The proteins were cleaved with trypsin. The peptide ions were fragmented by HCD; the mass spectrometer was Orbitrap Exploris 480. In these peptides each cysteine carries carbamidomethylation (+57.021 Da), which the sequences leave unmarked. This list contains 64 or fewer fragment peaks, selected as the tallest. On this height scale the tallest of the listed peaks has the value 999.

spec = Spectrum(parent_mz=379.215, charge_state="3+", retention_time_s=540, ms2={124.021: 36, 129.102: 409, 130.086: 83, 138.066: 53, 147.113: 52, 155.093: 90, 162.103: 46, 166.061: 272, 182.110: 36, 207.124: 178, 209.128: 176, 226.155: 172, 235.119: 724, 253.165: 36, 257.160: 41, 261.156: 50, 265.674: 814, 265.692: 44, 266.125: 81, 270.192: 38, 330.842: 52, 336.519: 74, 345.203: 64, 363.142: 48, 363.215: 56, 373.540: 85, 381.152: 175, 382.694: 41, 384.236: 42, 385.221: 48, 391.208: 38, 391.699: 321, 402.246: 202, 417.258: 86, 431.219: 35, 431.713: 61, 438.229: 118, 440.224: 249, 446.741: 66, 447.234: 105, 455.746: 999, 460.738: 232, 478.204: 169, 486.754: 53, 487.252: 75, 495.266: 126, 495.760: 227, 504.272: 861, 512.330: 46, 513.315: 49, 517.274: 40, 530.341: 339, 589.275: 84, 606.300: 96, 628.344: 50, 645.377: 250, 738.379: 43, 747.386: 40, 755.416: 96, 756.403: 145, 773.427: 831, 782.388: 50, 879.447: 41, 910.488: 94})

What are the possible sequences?
KPHQDLRNK (99%)

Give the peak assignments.
129.102,y1-18
130.086,y1-17
147.113,y1
182.110,b3^2
207.124,int. PH-28
226.155,b2
235.119,int. PH
257.160,y4-17^2
261.156,y2
265.674,y4^2
266.125,int. HQ
270.192,int. LR
336.519,y8^3
345.203,b3-18
363.215,b3
373.540,precursor-17^3
381.152,int. HQD
384.236,int. LRN
385.221,int. DLR
417.258,y3
446.741,y7-18^2
447.234,y7-17^2
455.746,y7^2
478.204,int. PHQD
486.754,b8-17^2
495.266,b8^2
495.760,y8-17^2
504.272,y8^2
512.330,y4-18
513.315,y4-17
530.341,y4
589.275,b5-17
606.300,b5
628.344,y5-17
747.386,int. PHQDLR
755.416,y6-18
756.403,y6-17
773.427,y6
910.488,y7